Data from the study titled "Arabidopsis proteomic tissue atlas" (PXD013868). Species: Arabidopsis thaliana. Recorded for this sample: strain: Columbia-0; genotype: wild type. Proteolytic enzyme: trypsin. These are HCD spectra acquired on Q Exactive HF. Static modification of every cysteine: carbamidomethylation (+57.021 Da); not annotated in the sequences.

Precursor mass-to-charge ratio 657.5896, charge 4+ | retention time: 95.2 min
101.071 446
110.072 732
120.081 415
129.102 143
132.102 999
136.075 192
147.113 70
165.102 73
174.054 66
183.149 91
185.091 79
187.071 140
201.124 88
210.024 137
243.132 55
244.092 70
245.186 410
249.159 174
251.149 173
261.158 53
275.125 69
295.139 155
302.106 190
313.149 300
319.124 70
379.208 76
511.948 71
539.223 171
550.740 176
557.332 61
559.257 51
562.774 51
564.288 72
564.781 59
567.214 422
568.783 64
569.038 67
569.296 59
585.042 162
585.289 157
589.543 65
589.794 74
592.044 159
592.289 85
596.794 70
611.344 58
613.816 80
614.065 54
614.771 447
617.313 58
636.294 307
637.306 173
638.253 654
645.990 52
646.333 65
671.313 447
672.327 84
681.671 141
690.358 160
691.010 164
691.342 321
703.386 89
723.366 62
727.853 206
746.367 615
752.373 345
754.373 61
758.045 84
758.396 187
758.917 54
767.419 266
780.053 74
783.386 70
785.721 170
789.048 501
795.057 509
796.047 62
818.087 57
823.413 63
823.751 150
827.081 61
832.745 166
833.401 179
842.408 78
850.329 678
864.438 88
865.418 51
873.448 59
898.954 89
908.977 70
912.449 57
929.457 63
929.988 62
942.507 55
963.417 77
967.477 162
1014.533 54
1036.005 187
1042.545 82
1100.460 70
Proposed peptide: ADDQHAPDIHQLLTQLHHPSQLL
Probability correct: 99%
Elemental formula: C115H179N35O36
Monoisotopic mass: 2626.3252 Da
Order taken from the database: A1-D2, D3-H5, P7-D8, T14-Q15
Labelled peaks:
Q immonium: 101.07
H immonium: 110.07
y1: 132.10
int. PS: 185.09
b2: 187.07
int. DQ: 244.09
y2: 245.19
int. IH: 251.15
int. HH: 275.13
int. PSQ-H2O: 295.14
int. PSQ: 313.15
int. IHQ: 379.21
a5: 539.22
b10^2+: 550.74
y5: 557.33
b5: 567.21
b11^2+: 614.77
b6: 638.25
b12^2+: 671.31
b18^3+: 691.01
b18^3+ iso1: 691.34
b19^3+: 723.37
b13^2+: 727.85
b20^3+: 752.37
b21^3+: 795.06
b22^3+: 832.75
b15-H2O^2+: 833.40
b15^2+: 842.41
b8: 850.33
b16^2+: 898.95
b9: 963.42
b17^2+: 967.48
b18^2+: 1036.01
b10: 1100.46